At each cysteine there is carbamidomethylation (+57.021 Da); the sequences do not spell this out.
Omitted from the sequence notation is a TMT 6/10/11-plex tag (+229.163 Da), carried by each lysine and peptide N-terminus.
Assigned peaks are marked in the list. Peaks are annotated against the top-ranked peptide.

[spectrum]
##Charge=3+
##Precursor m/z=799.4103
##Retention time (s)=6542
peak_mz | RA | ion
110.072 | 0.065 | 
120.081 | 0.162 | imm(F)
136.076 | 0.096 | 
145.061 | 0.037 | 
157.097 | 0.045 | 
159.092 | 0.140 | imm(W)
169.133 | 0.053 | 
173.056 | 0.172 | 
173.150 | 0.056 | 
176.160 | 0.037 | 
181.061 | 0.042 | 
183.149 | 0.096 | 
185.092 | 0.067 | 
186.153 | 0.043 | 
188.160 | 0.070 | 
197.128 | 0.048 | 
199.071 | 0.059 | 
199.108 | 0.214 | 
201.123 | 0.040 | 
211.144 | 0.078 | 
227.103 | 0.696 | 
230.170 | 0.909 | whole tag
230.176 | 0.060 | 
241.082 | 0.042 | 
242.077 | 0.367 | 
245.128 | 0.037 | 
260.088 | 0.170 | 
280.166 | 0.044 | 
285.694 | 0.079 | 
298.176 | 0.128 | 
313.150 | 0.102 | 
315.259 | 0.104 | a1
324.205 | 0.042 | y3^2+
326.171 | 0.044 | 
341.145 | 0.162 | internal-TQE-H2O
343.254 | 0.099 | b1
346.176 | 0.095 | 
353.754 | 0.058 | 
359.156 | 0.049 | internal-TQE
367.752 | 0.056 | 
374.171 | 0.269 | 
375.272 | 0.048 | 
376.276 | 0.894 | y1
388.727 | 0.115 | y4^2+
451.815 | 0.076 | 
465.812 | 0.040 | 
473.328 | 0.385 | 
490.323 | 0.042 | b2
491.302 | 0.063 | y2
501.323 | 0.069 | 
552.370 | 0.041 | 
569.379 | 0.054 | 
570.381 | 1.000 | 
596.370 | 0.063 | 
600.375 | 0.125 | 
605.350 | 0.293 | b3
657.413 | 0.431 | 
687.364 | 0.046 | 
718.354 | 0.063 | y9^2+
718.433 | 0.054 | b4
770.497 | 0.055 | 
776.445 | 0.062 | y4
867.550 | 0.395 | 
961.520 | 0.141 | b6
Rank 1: IFDLQDWTQEDERDK, very high
PTMs: only the fixed ones; Monoisotopic mass: 2395.2061 Da; Precursor mass error: +1.2 ppm; Intensity explained: 35%; Cleavages seen: 9 of 14; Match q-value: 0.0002; Source protein: Succinate--CoA ligase [ADP-forming] subunit beta, mitochondrial (SUCLA2, Q9P2R7); Protein positions: 288-302; Measured neutral mass: 2395.209 Da

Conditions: Species sampled: Homo sapiens. Recorded for this sample: run type: fraction series; material: cells; fraction: 3. The sample was digested using trypsin. For these measurements the instrument was Q Exactive HF and fragmentation was done by HCD.